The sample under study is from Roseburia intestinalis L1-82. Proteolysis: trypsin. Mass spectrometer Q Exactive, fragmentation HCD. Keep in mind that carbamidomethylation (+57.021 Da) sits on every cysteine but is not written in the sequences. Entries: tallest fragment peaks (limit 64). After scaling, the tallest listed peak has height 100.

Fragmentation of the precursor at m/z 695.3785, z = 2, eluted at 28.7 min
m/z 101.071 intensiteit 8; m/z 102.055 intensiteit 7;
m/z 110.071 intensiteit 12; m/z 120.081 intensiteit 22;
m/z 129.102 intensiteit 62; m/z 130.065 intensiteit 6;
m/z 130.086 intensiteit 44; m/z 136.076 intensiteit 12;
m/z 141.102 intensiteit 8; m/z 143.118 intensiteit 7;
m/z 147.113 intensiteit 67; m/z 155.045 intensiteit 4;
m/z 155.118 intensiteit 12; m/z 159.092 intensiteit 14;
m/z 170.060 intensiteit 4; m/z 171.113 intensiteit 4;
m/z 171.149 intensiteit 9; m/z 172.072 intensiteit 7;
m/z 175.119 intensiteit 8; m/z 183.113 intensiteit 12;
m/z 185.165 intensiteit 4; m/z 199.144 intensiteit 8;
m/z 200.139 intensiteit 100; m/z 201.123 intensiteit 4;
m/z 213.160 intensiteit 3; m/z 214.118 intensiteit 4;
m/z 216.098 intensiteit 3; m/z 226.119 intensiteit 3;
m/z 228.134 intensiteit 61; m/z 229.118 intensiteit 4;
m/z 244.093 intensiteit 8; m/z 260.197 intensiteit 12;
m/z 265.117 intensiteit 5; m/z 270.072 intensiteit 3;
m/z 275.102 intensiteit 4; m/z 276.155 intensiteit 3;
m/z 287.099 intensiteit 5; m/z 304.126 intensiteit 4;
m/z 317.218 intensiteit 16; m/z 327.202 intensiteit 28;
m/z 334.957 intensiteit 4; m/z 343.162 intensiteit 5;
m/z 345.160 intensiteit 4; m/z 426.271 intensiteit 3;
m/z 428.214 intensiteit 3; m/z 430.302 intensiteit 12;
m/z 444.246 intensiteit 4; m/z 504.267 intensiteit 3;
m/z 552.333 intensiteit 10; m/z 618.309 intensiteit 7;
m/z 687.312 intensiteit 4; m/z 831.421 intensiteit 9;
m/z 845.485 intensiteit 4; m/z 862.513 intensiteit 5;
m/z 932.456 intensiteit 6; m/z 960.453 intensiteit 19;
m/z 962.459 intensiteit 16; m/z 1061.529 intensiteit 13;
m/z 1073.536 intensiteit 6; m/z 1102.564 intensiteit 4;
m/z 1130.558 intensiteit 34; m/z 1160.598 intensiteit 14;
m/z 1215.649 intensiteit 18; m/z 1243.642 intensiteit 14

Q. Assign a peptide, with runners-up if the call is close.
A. GNDQIRFELGIK
Probability correct: 0.99

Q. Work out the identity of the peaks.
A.
  101.07 imm(Q)
  102.06 imm(E)
  120.08 imm(F)
  129.10 y(1)-H2O
  130.09 y(1)-NH3
  147.11 y(1)
  155.05 b(2)-NH3
  172.07 b(2)
  260.20 y(2)
  270.07 b(3)-NH3
  287.10 b(3)
  317.22 y(3)
  430.30 y(4)
  552.33 y(9)²⁺
  845.49 y(7)-NH3
  862.51 y(7)
  932.46 a(8)
  960.45 b(8)
  1073.54 b(9)
  1102.56 a(10)
  1130.56 b(10)
  1215.65 a(11)
  1243.64 b(11)

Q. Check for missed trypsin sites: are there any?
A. 1, on the C-terminal side of R6.

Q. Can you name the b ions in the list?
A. b2, b3, b8, b9, b10 and b11.

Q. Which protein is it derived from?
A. Argininosuccinate synthase (argG, C7GEI5), residues 121 to 132.